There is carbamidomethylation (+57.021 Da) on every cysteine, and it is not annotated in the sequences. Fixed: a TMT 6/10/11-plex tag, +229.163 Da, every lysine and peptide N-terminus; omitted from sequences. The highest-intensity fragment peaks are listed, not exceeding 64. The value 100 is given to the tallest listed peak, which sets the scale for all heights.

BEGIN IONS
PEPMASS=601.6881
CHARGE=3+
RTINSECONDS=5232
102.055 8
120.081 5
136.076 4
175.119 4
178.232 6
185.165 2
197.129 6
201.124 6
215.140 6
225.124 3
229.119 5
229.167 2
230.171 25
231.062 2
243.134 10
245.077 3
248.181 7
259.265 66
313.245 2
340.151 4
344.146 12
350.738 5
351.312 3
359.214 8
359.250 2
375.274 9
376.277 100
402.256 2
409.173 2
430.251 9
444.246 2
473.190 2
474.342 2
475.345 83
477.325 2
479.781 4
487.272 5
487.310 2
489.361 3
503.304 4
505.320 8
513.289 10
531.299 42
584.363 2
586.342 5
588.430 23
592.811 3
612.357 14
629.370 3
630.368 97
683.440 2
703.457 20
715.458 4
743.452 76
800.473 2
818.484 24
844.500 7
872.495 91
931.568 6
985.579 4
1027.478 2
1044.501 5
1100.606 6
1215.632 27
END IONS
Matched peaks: 376.277 (y(1) +K) | 475.345 (y(2) +V) | 588.430 (y(3) +L) | 703.457 (y(4) +D) | 818.484 (y(5) +N[+0.9840]) | 931.568 (y(6) +L) | 359.214 (b(1) +E) | 430.251 (b(2) +A) | 531.299 (b(3) +T) | 630.368 (b(4) +V) | 743.452 (b(5) +L) | 872.495 (b(6) +E) | 985.579 (b(7) +L) | 1100.606 (b(8) +N[+0.9840]) | 1215.632 (b(9) +D) | 359.250 (y(1)-NH3) | 800.473 (y(5)-H2O) | 513.289 (b(3)-H2O) | 612.357 (b(4)-H2O) | 402.256 (a(2)) | 503.304 (a(3)) | 715.458 (a(5)) | 844.500 (a(6)) | 201.124 (internal TV) | 215.140 (internal LE-CO) | 225.124 (internal LE-H2O) | 229.119 (internal LN[+0.9840]) | 231.062 (internal N[+0.9840]D) | 243.134 (internal LE) | 344.146 (internal LN[+0.9840]D) | 473.190 (internal ELN[+0.9840]D) | 102.055 (imm E) | 230.171 (tag ion)
Suggested sequence: EATVLELN[+0.9840]DLVK, probability 99%
Modifications: deamidation on N8
Formula: C75[13C]8H141N15[15N]2O26
Monoisotopic mass: 1802.0443 Da
Error: -1.0 ppm
Source protein: Large ribosomal subunit protein bL12 (rplL, P02394)
Location: 14-25
Organism: Bacillus subtilis
Stretches of unproven order: none

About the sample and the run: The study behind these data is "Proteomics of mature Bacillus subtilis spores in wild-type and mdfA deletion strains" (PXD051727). The analysed material came from Bacillus subtilis PY79. Sample details: strain: PY79; material: mature spores; extract: high pH reversed-phase peptide fraction; fraction: 1. The proteins had been digested by trypsin. The mass spectrometer was Orbitrap Fusion.